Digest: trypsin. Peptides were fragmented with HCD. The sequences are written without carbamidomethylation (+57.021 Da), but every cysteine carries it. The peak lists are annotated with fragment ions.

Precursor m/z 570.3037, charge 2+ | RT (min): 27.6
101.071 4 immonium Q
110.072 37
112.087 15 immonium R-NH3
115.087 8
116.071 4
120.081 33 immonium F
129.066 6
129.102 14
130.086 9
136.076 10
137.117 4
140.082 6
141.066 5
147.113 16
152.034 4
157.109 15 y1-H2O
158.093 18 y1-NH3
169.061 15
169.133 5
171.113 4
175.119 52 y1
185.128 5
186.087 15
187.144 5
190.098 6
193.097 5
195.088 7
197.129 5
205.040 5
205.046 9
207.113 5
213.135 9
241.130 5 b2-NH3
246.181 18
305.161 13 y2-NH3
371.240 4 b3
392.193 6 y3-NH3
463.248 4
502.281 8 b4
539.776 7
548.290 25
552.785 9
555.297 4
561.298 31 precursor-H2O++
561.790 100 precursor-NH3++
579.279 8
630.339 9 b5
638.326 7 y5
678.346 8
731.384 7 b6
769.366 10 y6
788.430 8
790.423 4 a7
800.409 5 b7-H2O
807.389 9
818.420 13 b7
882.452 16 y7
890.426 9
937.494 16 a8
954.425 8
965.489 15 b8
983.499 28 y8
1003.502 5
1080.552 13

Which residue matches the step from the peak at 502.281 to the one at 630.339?
Gap of 128.058 observed, consistent with residue mass 128.059 for glutamine (Q).

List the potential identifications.
RTLMQTSFR
Probability correct: 99%